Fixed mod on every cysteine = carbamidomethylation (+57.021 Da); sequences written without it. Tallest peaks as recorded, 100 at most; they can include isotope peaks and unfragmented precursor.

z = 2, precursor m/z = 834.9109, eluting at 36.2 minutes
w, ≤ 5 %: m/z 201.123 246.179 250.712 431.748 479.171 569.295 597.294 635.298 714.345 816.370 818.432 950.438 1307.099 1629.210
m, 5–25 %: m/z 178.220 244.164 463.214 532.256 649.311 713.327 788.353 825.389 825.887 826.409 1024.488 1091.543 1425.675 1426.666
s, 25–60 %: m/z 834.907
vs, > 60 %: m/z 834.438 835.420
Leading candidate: ERLEEMHVLCQPK [99%]
Modifications: only the fixed ones | Calculated monoisotopic mass: 1667.8123 Da | Precursor error: -3.1 ppm | Bond coverage: 6 of 12 | Protein: EGF domain-specific O-linked N-acetylglucosamine transferase (EOGT, Q5NDL2) | Neutral mass: 1667.807 Da | Stretches of unproven order: E1-M6, P12-K13
What each peak is: 244.164 [y2+], 463.214 [b7++], 532.256 [y4+], 569.295 [b9++], 649.311 [b10++], 713.327 [b11++], 788.353 [b6+], 826.409 [prec-NH3++], 1024.488 [b8+], 1425.675 [b11+]

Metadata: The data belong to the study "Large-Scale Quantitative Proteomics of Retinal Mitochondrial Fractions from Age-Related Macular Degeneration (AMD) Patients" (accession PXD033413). In terms of species, the sample is from Homo sapiens. Sample conditions: material: retinal pigment epithelium, organelle-enriched fraction; clinical group: no AMD (Minnesota Grading System stage 1). Peptides were generated by digestion with trypsin. Recorded on Orbitrap Fusion Lumos.